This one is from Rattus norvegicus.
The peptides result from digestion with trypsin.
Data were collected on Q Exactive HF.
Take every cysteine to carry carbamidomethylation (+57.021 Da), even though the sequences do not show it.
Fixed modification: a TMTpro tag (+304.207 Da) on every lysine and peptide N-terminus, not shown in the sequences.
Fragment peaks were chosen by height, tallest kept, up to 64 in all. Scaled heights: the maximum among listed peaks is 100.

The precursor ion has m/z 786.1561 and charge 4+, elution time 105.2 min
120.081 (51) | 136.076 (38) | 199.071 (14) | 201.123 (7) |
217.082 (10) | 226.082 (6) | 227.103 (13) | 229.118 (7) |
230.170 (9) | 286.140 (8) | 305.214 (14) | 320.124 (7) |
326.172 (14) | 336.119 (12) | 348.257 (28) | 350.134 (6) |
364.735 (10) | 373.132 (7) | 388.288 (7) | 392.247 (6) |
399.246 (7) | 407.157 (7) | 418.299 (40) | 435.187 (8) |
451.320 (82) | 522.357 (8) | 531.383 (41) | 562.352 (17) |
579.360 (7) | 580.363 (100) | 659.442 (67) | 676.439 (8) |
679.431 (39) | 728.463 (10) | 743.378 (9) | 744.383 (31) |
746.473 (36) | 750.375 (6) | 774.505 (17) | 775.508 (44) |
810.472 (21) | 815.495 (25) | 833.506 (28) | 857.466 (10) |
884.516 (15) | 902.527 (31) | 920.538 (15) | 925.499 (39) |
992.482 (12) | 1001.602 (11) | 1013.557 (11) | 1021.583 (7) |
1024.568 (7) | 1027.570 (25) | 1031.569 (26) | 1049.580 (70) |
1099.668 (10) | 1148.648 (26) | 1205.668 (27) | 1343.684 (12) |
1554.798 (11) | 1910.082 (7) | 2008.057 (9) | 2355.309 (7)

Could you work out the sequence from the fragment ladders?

The neutral mass is 3140.595 Da for the 4+ precursor at m/z 786.1561.

y ladder as read from the C-terminus, with water plus a proton (19.018) as the base:
y1 451.320: +432.302 = K(+304.21)
y2 580.363: +129.043 = E
y3 679.431: +99.068 = V
y4 810.472: +131.041 = M
y5 925.499: +115.027 = perhaps D
y6 1024.568: +99.069 = V
y? 1343.684: +319.116 = a gap (residues unknown)
Last y -> MH+ (whole peptide): 1797.92 = a gap (residues unknown)

The b ladder begins at 1.007 (a proton) and is read from the N-terminus:
b1 418.299: +417.292 = L/I with the terminal +304.21
b2 531.383: +113.084 = L/I
b3 659.442: +128.059 = Q
b4 746.473: +87.031 = S
b5 833.506: +87.033 = S
b6 920.538: +87.032 = S
b7 1049.580: +129.042 = E
b8 1148.648: +99.068 = V
b9 1205.668: +57.020 = G
b? 1554.798: +349.130 = a gap that fits W + Y (order open)

Across the two ladders, b 1554.798 to the complement of y 1343.684: 244.13 = a gap that fits F + P, or L/I + M (order open)

Together the steps give LLQSSSEVG{349.130}{244.13}{319.116}V{115.027}MVEK, with each open stretch written as its mass. I and L are not distinguished.

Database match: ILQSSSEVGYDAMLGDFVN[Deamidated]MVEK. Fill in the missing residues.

The gap of 349.130 is YDA, calculated 349.127.
The gap of 244.13 is ML, calculated 244.125.
The gap of 319.116 is GDF, calculated 319.117.
The gap of 115.027 is N[Deamidated], calculated 115.027.
Calculated mass 3140.591 Da; observed 3140.595 Da.

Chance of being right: 0.99
Marked peaks:
Imm-F: 120.08
Imm-Y: 136.08
int(SE-H2O): 199.07
int(EV-CO): 201.12
int(SE): 217.08
int(EV): 229.12
int(EVG): 286.14
cleaved tag: 305.21
int(GDF): 320.12
int(GYD): 336.12
int(YDA): 350.13
int(GYDA): 407.16
b1: 418.30
int(VGYD): 435.19
y1: 451.32
b2: 531.38
y2-H2O: 562.35
y2: 580.36
b3: 659.44
y3: 679.43
b4-H2O: 728.46
b4: 746.47
y4: 810.47
b5-H2O: 815.50
b5: 833.51
b6-H2O: 902.53
b6: 920.54
y5: 925.50
a7: 1021.58
y6: 1024.57
b7-H2O: 1031.57
b7: 1049.58
b8: 1148.65
b9: 1205.67
y9: 1343.68
b12: 1554.80